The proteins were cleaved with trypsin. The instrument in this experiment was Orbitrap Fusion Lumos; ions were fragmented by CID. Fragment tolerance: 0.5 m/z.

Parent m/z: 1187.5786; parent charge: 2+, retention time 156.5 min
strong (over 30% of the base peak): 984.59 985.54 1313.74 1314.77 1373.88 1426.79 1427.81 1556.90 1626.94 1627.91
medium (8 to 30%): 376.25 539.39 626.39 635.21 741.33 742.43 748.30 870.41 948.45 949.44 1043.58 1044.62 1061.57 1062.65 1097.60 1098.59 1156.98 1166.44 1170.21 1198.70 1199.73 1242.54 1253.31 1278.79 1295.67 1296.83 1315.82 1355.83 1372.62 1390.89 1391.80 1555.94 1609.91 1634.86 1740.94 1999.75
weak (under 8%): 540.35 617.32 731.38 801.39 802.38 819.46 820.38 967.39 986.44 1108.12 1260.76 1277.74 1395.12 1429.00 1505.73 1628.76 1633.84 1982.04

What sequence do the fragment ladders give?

Given a precursor m/z of 1187.5786 and a charge of 2+, the neutral mass equals 2373.143 Da.

y ladder as read from the C-terminus, with water plus a proton (19.018) as the base:
y1 376.25: +357.23 = K(+229.16)
y2 539.39: +163.14 = Y
y3 626.39: +87.00 = S
y4 741.33: +114.94 = D
y5 870.41: +129.08 = E
y6 984.59: +114.18 = N
y7 1097.60: +113.01 = L/I
y8 1198.70: +101.10 = T
y9 1313.74: +115.04 = D
y10 1426.79: +113.05 = L/I
y11 1555.94: +129.15 = E
y12 1626.94: +71.00 = A
From the final y ion to the whole peptide (MH+): 747.21 = an unread stretch

The b ladder begins at 1.007 (a proton) and is read from the N-terminus:
b? 635.21: +634.20 = an unread stretch
b? 748.30: +113.09 = L/I
b? 819.46: +71.16 = A
b? 948.45: +128.99 = E
b? 1061.57: +113.12 = L/I
b? 1277.74: +216.17 = a gap that could be D + T, or E + S
b? 1633.84: +356.10 = an unread stretch

Putting the steps together: <634.20>LAELDTLNEDSYK(tmt). This is not a full sequence. L = Leu or Ile.

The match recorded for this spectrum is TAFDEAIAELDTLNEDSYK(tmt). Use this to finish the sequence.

TAFDEA weighs 634.260, for the gap of 634.20.
Calculated mass 2373.143 Da; observed 2373.143 Da.

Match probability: 0.99
Peak labels:
  984.59 y(6)
  1314.77 y(9)+i
  1313.74 y(9)
  1426.79 y(10)
  1626.94 y(12)
  1372.62 b(13)-H2O
  1097.60 y(7)
  1061.57 b(10)
  1555.94 y(11)
  948.45 b(9)
  1198.70 y(8)
  741.33 y(4)
  870.41 y(5)
  748.30 b(7)
  626.39 y(3)
  1043.58 b(10)-H2O
  376.25 y(1)
  539.39 y(2)
  635.21 b(6)
  1044.62 b(10)-H2O+i
  1609.91 y(12)-NH3
  1295.67 y(9)-H2O
  742.43 y(4)+i
  617.32 b(6)-H2O
  801.39 b(8)-H2O
  967.39 y(6)-NH3
  731.38 b(7)-NH3
  1982.04 b(18)-NH3
  819.46 b(8)
  1633.84 b(15)
  1277.74 b(12)